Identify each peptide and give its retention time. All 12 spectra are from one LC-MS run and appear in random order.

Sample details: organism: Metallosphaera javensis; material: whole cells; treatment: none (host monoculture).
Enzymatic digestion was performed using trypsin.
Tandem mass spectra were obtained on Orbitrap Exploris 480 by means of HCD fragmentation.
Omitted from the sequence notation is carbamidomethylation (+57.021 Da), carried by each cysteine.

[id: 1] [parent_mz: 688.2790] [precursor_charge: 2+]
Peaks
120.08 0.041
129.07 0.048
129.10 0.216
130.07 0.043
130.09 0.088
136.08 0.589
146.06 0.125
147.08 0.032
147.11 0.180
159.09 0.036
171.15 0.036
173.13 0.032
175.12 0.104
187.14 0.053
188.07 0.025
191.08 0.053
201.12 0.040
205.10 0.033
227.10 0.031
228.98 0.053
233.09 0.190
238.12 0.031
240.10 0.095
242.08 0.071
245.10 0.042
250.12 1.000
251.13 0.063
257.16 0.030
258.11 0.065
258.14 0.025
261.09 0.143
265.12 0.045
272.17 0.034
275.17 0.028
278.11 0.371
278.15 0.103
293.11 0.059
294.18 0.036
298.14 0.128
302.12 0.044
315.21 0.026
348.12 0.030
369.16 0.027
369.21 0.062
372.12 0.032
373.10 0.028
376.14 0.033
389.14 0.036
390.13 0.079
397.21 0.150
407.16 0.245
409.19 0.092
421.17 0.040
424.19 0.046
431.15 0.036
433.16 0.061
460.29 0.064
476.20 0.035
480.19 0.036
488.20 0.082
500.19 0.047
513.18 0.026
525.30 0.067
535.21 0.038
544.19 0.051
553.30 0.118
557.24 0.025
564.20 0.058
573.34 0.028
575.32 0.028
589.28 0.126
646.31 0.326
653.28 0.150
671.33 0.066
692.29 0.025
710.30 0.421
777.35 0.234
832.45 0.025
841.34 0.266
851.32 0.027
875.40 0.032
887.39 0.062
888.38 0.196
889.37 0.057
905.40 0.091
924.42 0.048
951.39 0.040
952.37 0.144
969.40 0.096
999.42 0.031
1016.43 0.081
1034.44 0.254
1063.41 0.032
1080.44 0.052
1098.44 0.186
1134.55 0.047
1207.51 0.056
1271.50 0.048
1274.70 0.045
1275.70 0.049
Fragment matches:
147.11,y1
278.15,y2
409.19,y3
653.28,y5
710.30,y6
841.34,y7
421.17,y7++
969.40,y8
1098.44,y9
278.11,b2
407.16,b3
535.21,b4
129.10,y1-H2O
130.09,y1-NH3
589.28,y5-CH4SO
646.31,y6-CH4SO
777.35,y7-CH4SO
905.40,y8-CH4SO
952.37,y8-NH3
1034.44,y9-CH4SO
1080.44,y9-H2O
261.09,b2-NH3
389.14,b3-H2O
390.13,b3-NH3
250.12,a2
240.10,int. EQ-H2O
245.10,int. PM[Oxidation]
258.11,int. EQ
265.12,int. YE-CO
293.11,int. YE
302.12,int. GPM[Oxidation]
433.16,int. MGPM[Oxidation]
136.08,immonium Y
Hits:
  NYEQMGPM[Oxidation]MMK | very likely
tR = 35.4 min

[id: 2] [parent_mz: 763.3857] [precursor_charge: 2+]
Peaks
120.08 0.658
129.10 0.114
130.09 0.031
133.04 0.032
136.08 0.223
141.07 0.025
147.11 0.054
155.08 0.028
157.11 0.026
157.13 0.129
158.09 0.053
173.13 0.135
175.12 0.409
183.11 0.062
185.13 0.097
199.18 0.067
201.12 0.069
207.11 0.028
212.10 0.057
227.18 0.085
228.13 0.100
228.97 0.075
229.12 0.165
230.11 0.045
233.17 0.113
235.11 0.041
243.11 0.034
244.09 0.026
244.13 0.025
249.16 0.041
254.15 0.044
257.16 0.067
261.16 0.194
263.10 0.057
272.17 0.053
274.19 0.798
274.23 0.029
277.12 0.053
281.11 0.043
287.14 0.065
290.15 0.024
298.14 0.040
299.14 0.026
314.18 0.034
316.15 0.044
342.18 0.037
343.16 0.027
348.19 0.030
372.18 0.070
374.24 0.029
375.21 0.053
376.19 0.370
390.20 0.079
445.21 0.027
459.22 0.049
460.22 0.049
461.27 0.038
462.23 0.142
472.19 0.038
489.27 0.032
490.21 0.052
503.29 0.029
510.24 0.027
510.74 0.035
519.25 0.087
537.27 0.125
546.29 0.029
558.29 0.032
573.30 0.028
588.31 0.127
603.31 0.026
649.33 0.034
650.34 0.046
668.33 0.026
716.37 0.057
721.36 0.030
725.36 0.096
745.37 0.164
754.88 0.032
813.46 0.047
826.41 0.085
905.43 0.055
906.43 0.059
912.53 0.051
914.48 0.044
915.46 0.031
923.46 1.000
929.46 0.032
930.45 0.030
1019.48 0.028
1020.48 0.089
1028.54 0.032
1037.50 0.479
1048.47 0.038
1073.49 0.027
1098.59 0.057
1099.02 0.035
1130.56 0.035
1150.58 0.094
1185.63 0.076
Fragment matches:
175.12,y1
290.15,y2
668.33,y5
725.36,y6
826.41,y7
923.46,y8
462.23,y8++
1037.50,y9
519.25,y9++
1150.58,y10
649.33,y11++
229.12,b2
376.19,b3
489.27,b4
603.31,b5
157.11,y1-H2O
158.09,y1-NH3
906.43,y8-NH3
1019.48,y9-H2O
1020.48,y9-NH3
510.24,y9-H2O++
510.74,y9-NH3++
201.12,a2
348.19,a3
461.27,a4
212.10,int. NP
228.13,int. LN
235.11,int. DF-CO
244.13,int. KD
263.10,int. DF
343.16,int. PTGS
120.08,immonium F
136.08,immonium Y
Hits:
  LDFLNPTGSYKDR | near certain
tR = 44.1 min

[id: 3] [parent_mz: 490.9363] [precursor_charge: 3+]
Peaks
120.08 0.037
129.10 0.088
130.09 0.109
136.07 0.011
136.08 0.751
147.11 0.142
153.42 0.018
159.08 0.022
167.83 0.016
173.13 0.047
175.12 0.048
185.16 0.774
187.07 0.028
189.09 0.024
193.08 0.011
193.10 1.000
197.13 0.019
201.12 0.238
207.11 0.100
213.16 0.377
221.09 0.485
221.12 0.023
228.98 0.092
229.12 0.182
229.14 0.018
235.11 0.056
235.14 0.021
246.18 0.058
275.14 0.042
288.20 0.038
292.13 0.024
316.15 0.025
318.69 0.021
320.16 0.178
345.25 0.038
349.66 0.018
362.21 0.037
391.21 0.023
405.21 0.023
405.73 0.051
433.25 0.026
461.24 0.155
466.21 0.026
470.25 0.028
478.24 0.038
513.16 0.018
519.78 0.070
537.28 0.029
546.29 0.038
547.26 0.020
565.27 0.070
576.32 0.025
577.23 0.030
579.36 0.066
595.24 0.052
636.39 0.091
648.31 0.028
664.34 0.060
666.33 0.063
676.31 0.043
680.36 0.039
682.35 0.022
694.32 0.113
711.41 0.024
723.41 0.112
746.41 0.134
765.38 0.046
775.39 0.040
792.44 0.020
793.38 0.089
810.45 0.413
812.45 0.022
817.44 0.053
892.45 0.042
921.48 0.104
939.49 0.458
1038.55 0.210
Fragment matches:
147.11,y1
246.18,y2
345.25,y3
173.13,y3++
579.36,y5
636.39,y6
318.69,y6++
723.41,y7
362.21,y7++
810.45,y8
405.73,y8++
939.49,y9
470.25,y9++
1038.55,y10
519.78,y10++
576.32,y11++
221.09,b2
320.16,b3
433.25,b4
892.45,b9
129.10,y1-H2O
130.09,y1-NH3
792.44,y8-H2O
921.48,y9-H2O
461.24,y9-H2O++
193.10,a2
185.16,int. VI-CO
201.12,int. VE-CO
213.16,int. VI
229.12,int. VE
316.15,int. VES
391.21,int. GPHV
136.08,immonium Y
Hits:
  GYVIVESSGPHVVK | near certain
tR = 32.4 min

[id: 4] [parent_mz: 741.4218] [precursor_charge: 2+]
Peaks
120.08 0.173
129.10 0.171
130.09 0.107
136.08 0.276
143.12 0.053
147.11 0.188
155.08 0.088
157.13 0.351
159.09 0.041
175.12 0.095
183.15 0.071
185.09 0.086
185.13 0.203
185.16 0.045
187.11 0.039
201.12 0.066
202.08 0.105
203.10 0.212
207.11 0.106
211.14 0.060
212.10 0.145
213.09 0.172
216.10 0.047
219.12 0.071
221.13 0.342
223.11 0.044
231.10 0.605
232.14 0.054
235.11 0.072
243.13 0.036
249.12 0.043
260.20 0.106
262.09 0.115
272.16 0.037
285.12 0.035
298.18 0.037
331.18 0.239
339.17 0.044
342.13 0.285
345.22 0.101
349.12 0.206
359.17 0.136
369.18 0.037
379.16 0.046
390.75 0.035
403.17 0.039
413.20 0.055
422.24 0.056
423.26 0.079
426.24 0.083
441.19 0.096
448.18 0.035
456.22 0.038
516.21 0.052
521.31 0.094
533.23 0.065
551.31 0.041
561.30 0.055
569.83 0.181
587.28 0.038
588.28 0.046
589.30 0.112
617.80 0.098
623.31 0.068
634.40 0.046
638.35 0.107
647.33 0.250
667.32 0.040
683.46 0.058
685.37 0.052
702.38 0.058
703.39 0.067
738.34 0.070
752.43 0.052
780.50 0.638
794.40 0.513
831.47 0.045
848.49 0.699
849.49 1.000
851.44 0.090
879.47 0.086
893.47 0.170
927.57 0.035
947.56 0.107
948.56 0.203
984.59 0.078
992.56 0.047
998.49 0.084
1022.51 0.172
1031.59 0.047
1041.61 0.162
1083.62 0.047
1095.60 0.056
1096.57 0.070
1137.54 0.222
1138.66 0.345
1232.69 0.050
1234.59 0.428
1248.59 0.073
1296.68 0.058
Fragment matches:
147.11,y1
260.20,y2
780.50,y7
390.75,y7++
927.57,y8
984.59,y9
1041.61,y10
521.31,y10++
1138.66,y11
569.83,y11++
231.10,b2
129.10,y1-H2O
130.09,y1-NH3
213.09,b2-H2O
203.10,a2
212.10,int. PGG
359.17,int. PGGF
422.24,int. PPNI
456.22,int. FPPN
120.08,immonium F
Hits:
  TEIPGGFPPNIVLK | near certain
tR = 64.1 min

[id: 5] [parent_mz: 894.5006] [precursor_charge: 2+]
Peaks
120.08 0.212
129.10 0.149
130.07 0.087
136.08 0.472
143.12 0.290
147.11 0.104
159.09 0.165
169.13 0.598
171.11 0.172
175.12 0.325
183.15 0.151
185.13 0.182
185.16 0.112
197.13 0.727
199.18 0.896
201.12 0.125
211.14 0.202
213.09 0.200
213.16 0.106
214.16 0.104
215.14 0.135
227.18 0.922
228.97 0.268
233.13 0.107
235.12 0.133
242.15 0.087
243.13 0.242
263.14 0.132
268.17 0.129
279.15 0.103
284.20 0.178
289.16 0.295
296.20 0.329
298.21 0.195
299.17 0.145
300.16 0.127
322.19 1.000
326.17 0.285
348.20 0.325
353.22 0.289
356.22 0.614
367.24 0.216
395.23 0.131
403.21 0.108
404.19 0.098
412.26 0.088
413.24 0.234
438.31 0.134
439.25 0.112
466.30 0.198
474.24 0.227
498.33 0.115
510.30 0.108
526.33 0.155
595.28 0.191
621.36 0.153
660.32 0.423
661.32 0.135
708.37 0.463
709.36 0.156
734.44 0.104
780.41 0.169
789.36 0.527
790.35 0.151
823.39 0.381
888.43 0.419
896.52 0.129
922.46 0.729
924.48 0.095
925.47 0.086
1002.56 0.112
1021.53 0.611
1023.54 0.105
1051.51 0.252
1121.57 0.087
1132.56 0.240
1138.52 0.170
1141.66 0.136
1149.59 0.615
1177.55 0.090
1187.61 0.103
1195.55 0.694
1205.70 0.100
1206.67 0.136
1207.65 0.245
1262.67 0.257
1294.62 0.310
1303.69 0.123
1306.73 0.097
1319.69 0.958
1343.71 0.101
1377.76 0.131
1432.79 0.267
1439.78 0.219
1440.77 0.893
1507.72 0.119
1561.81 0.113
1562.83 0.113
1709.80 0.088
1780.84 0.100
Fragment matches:
175.12,y1
322.19,y2
595.28,y5
708.37,y6
823.39,y7
922.46,y8
1021.53,y9
1149.59,y10
1262.67,y11
1319.69,y12
1432.79,y13
227.18,b2
356.22,b3
1132.56,y10-NH3
199.18,a2
284.20,int. IGL
299.17,int. GLQ
300.16,int. EIG
412.26,int. IGLQ
413.24,int. LEIG
120.08,immonium F
Hits:
  LLEIGLQVVDLSADFR | near certain
tR = 77.0 min

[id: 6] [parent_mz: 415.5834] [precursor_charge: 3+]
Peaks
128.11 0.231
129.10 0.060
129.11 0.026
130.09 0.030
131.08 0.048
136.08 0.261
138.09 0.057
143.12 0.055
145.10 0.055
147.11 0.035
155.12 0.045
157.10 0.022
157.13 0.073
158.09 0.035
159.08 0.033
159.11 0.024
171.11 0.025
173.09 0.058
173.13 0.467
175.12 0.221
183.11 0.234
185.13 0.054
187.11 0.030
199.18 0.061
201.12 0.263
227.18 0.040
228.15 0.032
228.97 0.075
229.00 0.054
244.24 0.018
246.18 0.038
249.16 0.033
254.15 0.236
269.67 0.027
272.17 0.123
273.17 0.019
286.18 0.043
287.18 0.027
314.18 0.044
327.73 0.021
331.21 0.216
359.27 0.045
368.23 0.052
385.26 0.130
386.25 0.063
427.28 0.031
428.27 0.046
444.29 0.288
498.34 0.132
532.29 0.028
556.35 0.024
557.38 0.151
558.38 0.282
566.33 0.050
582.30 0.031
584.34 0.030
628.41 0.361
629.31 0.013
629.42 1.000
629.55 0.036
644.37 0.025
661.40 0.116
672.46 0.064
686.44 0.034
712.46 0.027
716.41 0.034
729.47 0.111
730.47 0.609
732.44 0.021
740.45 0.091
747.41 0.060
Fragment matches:
175.12,y1
272.17,y2
385.26,y3
498.34,y4
661.40,y5
331.21,y5++
386.25,b4
584.34,b6
747.41,b7
158.09,y1-NH3
644.37,y5-NH3
368.23,b4-H2O
566.33,b6-H2O
556.35,a6
129.11,immonium R
136.08,immonium Y
Hits:
  KGISPTYIIPR | near certain
tR = 35.6 min

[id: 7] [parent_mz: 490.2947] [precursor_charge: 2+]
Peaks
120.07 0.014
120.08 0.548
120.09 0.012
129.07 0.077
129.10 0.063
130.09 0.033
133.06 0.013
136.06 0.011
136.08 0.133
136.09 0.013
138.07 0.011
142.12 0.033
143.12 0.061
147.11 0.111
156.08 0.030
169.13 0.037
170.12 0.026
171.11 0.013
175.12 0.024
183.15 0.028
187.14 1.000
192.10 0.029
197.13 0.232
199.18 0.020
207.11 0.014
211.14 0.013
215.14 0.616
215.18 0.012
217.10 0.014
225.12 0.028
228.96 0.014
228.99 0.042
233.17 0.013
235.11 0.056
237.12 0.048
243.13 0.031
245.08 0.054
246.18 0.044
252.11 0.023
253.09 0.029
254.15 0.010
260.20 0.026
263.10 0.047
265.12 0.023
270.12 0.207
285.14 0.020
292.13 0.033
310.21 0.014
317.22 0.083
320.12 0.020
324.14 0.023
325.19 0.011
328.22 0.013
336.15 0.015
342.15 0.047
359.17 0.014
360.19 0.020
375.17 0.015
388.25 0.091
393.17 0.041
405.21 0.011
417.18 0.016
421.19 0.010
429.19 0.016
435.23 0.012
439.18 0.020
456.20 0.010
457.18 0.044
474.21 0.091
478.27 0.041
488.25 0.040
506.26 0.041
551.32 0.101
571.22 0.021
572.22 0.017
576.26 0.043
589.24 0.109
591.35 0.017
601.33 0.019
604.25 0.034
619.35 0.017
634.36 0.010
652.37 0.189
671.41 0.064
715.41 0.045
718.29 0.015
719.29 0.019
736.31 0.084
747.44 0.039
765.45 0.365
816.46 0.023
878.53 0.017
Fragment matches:
147.11,y1
260.20,y2
317.22,y3
388.25,y4
551.32,y5
652.37,y6
765.45,y7
878.53,y8
215.14,b2
328.22,b3
129.10,y1-H2O
130.09,y1-NH3
634.36,y6-H2O
747.44,y7-H2O
197.13,b2-H2O
310.21,b3-H2O
187.14,a2
129.07,int. AG
143.12,int. GI-CO
171.11,int. GI
207.11,int. YA-CO
235.11,int. YA
237.12,int. TY-CO
265.12,int. TY
292.13,int. YAG
336.15,int. TYA
393.17,int. TYAG
405.21,int. YAGI
136.08,immonium Y
Hits:
  TLLTYAGIK | near certain
tR = 45.7 min

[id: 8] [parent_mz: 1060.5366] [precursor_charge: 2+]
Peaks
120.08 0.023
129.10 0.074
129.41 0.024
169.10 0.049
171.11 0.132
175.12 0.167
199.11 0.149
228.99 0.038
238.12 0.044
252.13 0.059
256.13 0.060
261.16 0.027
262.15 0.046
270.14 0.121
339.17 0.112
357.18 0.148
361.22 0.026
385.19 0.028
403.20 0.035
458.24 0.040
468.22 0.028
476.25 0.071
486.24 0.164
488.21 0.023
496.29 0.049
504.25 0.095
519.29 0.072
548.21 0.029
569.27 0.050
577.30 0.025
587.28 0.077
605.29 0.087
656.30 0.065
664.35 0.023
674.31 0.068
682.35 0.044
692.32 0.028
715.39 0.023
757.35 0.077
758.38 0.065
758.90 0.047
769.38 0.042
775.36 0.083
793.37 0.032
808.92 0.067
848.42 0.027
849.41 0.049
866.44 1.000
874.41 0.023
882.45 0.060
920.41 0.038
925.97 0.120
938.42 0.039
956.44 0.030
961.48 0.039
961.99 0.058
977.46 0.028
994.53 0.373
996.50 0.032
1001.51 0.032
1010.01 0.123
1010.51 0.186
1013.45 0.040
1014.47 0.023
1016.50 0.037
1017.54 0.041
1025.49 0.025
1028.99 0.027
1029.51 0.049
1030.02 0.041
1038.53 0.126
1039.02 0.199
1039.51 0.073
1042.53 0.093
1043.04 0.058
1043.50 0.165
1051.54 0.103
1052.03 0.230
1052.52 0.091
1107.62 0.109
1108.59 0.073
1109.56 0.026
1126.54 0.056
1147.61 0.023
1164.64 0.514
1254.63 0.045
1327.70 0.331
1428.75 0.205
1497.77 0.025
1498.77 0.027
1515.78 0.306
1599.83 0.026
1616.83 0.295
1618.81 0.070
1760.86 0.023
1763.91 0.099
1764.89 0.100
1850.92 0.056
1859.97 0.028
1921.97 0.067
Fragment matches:
175.12,y1
262.15,y2
519.29,y5
682.35,y6
769.38,y7
866.44,y8
994.53,y9
1107.62,y10
1164.64,y11
1327.70,y12
664.35,y12++
1428.75,y13
1515.78,y14
1616.83,y15
808.92,y15++
1763.91,y16
882.45,y16++
1850.92,y17
925.97,y17++
1921.97,y18
961.48,y18++
1010.01,y19++
199.11,b2
270.14,b3
357.18,b4
504.25,b5
605.29,b6
692.32,b7
793.37,b8
956.44,b9
1013.45,b10
1126.54,b11
1254.63,b12
848.42,y8-H2O
849.41,y8-NH3
1147.61,y11-NH3
1497.77,y14-H2O
1001.51,y19-NH3++
252.13,b3-H2O
339.17,b4-H2O
486.24,b5-H2O
587.28,b6-H2O
674.31,b7-H2O
775.36,b8-H2O
938.42,b9-H2O
171.11,a2
476.25,a5
577.30,a6
1052.03,prec-NH3++
169.10,int. PA
238.12,int. PAS-H2O
256.13,int. PAS
403.20,int. PASF
120.08,immonium F
961.99,y18++ M+1
1010.51,y19++ M+1
1498.77,y14-H2O M+1
Hits:
  TPASFTSTYGLKPSYGTVSR | near certain
tR = 41.5 min

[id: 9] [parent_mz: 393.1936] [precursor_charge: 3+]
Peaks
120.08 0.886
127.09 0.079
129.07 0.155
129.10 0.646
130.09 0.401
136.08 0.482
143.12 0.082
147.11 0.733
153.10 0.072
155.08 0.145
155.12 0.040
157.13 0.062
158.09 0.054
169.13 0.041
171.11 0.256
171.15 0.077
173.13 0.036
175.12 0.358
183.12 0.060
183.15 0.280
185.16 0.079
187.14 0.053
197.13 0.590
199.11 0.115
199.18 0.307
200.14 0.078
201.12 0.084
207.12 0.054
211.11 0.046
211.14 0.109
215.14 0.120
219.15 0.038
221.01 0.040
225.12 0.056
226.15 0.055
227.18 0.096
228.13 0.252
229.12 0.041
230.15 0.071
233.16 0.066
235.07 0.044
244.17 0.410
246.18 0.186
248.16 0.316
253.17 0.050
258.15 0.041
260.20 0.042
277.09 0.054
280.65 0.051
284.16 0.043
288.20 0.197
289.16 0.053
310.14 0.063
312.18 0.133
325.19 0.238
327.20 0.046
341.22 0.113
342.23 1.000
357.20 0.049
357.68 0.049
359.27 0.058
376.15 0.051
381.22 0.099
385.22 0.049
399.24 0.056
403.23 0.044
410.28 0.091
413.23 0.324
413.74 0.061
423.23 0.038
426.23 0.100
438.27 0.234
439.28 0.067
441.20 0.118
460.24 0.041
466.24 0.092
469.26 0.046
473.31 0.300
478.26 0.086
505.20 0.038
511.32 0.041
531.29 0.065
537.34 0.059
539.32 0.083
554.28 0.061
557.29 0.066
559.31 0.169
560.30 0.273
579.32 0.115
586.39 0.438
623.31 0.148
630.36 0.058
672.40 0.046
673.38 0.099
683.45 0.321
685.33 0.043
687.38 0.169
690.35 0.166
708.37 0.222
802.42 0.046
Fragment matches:
175.12,y1
312.18,y2
413.23,y3
207.12,y3++
560.30,y4
280.65,y4++
673.38,y5
802.42,y6
277.09,b2
376.15,b3
505.20,b4
158.09,y1-NH3
441.20,b4-CH4SO
554.28,b5-CH4SO
120.08,immonium F
Hits:
  M[Oxidation]EVEIFTHR | near certain
Probable co-eluting peptide: TPINIVK [z=2] - y1 147.11, b2 199.11, y2 246.18, y3 359.27, b4 426.23, y4 473.31, b5 539.32, y5 586.39, y6 683.45
tR = 29.2 min

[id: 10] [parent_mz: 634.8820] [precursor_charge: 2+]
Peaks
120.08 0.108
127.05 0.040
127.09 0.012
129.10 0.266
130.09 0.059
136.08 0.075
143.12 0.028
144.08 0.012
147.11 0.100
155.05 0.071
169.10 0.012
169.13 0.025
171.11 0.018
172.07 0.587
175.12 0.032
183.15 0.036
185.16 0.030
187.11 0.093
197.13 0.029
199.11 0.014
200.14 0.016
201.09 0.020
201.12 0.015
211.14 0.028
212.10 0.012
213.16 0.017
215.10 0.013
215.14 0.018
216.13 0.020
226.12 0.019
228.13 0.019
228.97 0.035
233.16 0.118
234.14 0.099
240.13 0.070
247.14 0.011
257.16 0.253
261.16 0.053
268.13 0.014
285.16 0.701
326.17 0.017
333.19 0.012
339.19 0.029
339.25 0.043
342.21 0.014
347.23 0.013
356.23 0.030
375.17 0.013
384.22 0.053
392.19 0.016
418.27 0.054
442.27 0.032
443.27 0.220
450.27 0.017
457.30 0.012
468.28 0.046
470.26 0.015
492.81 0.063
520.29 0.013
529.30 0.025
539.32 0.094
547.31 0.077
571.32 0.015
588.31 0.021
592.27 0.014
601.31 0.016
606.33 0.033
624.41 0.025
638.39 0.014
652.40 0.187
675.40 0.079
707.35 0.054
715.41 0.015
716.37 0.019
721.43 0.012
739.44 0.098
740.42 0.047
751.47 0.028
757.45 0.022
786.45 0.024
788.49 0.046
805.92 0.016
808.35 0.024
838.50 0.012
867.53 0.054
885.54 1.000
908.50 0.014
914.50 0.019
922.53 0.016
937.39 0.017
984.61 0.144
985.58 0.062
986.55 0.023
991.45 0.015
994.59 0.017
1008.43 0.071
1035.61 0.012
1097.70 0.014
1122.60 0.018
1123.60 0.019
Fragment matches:
147.11,y1
234.14,y2
347.23,y3
418.27,y4
547.31,y5
675.40,y6
788.49,y7
885.54,y8
443.27,y8++
984.61,y9
492.81,y9++
1097.70,y10
172.07,b2
285.16,b3
384.22,b4
922.53,b9
1035.61,b10
129.10,y1-H2O
130.09,y1-NH3
216.13,y2-H2O
529.30,y5-H2O
867.53,y8-H2O
155.05,b2-NH3
268.13,b3-NH3
144.08,a2
257.16,a3
356.23,a4
169.13,int. VP-CO
183.15,int. PL-CO
185.16,int. IV-CO
197.13,int. VP
200.14,int. NI-CO
201.09,int. EA
201.12,int. LS
211.14,int. PL
213.16,int. IV
228.13,int. NI
442.27,int. LKEA
468.28,int. PLKE
539.32,int. PLKEA
652.40,int. PLKEAL
Hits:
  GNIVPLKEALSK | near certain
tR = 34.0 min

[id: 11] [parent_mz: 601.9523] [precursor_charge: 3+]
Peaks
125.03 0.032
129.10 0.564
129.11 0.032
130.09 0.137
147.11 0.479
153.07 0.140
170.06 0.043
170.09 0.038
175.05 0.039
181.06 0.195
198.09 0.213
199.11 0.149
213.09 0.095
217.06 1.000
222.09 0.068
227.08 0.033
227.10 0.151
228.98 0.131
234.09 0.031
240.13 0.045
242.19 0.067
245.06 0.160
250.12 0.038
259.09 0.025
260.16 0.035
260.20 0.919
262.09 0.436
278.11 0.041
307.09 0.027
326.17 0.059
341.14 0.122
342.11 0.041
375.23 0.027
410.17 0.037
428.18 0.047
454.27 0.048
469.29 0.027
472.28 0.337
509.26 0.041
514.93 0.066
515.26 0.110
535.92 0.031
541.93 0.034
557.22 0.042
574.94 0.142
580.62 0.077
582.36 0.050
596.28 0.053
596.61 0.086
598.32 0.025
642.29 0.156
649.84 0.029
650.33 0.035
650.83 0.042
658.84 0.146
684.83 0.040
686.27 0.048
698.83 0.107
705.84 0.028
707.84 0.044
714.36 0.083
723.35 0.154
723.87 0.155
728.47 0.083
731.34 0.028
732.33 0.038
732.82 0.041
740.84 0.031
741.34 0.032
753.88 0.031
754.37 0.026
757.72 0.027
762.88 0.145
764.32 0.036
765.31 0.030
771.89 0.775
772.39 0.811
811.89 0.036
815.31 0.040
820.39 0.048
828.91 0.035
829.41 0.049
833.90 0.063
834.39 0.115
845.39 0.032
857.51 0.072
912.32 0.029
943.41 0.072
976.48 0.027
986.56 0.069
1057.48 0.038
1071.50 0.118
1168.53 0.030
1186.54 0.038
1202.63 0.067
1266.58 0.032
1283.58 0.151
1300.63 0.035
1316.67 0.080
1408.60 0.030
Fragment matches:
147.11,y1
260.20,y2
375.23,y3
472.28,y4
728.47,y6
857.51,y7
986.56,y8
1202.63,y10
1316.67,y11
658.84,y11++
723.35,y12++
771.89,y13++
514.93,y13+++
828.91,y14++
262.09,b2
129.10,y1-H2O
130.09,y1-NH3
242.19,y2-H2O
454.27,y4-H2O
582.36,y5-H2O
649.84,y11-H2O++
650.33,y11-NH3++
714.36,y12-H2O++
762.88,y13-H2O++
820.39,y14-NH3++
198.09,b2-CH4SO
245.06,b2-NH3
342.11,b3-NH3
764.32,b13-NH3++
234.09,a2
580.62,prec-CH4SO+++
596.28,prec-NH3+++
199.11,int. PE-CO
213.09,int. PD
227.10,int. PE
259.09,int. EE
326.17,int. PDI
428.18,int. PENS
557.22,int. PENSE
686.27,int. PENSEE
515.26,y13+++ M+1
596.61,prec-NH3+++ M+1
650.83,y11-NH3++ M+1
772.39,y13++ M+1
829.41,y14++ M+1
Hits:
  M[Oxidation]NPENSEEEKKPDIK | near certain
tR = 17.3 min

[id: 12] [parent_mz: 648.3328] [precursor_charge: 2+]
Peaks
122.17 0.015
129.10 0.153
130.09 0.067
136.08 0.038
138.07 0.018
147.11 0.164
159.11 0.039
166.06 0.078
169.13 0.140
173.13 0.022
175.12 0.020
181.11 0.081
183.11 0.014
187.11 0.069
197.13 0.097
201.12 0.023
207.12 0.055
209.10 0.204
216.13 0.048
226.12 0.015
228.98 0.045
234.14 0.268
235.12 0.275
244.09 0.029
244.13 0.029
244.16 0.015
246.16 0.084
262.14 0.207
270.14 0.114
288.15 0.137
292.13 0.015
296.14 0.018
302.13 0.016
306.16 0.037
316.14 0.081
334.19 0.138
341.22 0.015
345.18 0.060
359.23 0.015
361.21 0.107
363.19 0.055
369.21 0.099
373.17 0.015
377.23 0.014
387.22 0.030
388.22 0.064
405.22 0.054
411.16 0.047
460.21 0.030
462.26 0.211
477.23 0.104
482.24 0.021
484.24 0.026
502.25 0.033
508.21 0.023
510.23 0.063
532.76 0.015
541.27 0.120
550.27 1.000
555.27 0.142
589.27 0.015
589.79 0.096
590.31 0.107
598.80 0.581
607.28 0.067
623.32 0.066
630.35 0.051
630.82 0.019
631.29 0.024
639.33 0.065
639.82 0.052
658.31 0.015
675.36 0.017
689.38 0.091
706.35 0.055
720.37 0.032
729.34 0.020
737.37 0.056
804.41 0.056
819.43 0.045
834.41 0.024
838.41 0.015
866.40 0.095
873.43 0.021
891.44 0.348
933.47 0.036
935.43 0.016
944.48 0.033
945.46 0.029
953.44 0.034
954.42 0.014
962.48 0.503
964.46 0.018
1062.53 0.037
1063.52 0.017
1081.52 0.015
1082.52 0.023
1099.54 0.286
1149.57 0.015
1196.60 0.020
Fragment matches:
147.11,y1
234.14,y2
363.19,y3
477.23,y4
689.38,y6
804.41,y7
891.44,y8
962.48,y9
1099.54,y10
550.27,y10++
598.80,y11++
197.13,b2
334.19,b3
405.22,b4
607.28,b6
706.35,b7
819.43,b8
129.10,y1-H2O
130.09,y1-NH3
216.13,y2-H2O
345.18,y3-H2O
460.21,y4-NH3
873.43,y8-H2O
944.48,y9-H2O
945.46,y9-NH3
1081.52,y10-H2O
541.27,y10-H2O++
589.79,y11-H2O++
589.27,b6-H2O
169.13,a2
377.23,a4
639.33,prec-H2O++
639.82,prec-NH3++
181.11,int. HA-CO
207.12,int. PH-CO
209.10,int. HA
235.12,int. PH
244.09,int. NE
296.14,int. HAS
302.13,int. SDV
306.16,int. PHA
373.17,int. ASDV
411.16,int. HASD
508.21,int. PHASD
Hits:
  VPHASDVLNESK | near certain
tR = 25.1 min